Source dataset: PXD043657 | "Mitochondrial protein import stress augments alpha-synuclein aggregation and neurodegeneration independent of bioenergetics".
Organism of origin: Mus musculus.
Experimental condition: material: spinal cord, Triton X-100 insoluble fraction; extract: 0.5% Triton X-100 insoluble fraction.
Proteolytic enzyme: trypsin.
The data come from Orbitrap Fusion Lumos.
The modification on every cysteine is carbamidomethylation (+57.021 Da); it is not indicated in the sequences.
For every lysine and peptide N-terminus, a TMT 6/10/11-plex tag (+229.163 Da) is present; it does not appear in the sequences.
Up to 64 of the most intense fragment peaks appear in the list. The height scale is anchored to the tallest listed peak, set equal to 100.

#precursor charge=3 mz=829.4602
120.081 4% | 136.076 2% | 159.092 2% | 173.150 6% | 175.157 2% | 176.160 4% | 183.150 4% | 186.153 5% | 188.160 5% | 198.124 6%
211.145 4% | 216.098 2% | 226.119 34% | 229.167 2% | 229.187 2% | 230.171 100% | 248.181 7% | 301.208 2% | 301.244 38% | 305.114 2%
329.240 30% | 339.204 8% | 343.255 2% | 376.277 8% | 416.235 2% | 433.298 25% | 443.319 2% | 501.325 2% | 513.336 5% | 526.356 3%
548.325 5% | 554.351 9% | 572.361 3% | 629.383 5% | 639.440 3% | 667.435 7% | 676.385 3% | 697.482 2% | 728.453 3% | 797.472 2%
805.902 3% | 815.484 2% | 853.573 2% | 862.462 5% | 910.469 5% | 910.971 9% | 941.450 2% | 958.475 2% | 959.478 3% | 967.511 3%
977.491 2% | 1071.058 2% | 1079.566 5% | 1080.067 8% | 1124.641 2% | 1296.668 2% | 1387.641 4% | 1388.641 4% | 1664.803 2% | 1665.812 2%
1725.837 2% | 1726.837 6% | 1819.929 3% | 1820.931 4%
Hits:
  VPQLPITNFNRDWQDGK 0.99
Molecular formula: C107[13C]8H178N28[15N]2O31
Error: +4.2 ppm
Share of listed intensity explained: 65%
Bond coverage: 9 of 16
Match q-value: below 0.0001
From protein: Filamin-C (Flnc, Q8VHX6)
Ion assignments:
y1 376.28
y2 433.30
y3 548.33
y4 676.39
y5 862.46
y6 977.49
y13 1819.93
y13^2 910.47
y16^2 1079.57
b1 329.24
b3 554.35
b4 667.44
y6-H2O 959.48
y16-NH3^2 1071.06
a1 301.24
a3 526.36
a4 639.44
int(PQL) 339.20
imm F 120.08
imm W 159.09
intact tag 230.17
y13^2+i 910.97
y16^2+i 1080.07
y13+i 1820.93